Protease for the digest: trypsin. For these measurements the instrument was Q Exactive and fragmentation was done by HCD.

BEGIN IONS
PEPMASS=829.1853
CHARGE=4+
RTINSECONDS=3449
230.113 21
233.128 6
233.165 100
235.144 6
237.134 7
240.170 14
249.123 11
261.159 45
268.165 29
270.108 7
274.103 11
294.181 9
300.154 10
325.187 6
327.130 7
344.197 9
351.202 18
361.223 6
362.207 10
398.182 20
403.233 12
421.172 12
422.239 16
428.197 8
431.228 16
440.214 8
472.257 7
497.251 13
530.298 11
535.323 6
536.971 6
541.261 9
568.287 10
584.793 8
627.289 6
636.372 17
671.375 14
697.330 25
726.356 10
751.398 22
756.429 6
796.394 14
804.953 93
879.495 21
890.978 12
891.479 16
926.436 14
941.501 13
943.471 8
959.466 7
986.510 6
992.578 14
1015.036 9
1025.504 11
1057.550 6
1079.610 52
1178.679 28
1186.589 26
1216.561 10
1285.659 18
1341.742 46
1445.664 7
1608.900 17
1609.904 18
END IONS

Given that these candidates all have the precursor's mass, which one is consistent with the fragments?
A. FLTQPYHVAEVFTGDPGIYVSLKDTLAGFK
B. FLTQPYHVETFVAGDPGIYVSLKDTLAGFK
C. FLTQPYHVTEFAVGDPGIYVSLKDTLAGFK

The answer is A. Matched b and y ions: 26 for A, 21 for B and 21 for C.

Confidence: firm
Annotated peaks:
230.113: int TQ
233.165: a2
237.134: int HV
249.123: int FT
261.159: b2
268.165: y5^2+
270.108: int GDP
274.103: int TGD
294.181: y2
300.154: int VAE
327.130: int GDPG
344.197: b3-H2O
351.202: y3
362.207: b3
398.182: int PYH
421.172: int FTGD
422.239: y4
431.228: int PGIY
472.257: b4-H2O
497.251: int PYHV
530.298: int PGIYV
535.323: y5
536.971: y15^3+
568.287: int PYHVA
584.793: b10-H2O^2+
636.372: y6
671.375: y12^2+
697.330: int PYHVAE
751.398: y7
756.429: y14^2+
804.953: y15^2+
879.495: y8
890.978: y17^2+
891.479: y17^2+ isotope
941.501: y18^2+
986.510: b8
992.578: y9
1015.036: y19^2+
1057.550: b9
1079.610: y10
1178.679: y11
1186.589: b10
1285.659: b11
1341.742: y12
1608.900: y15
1609.904: y15 isotope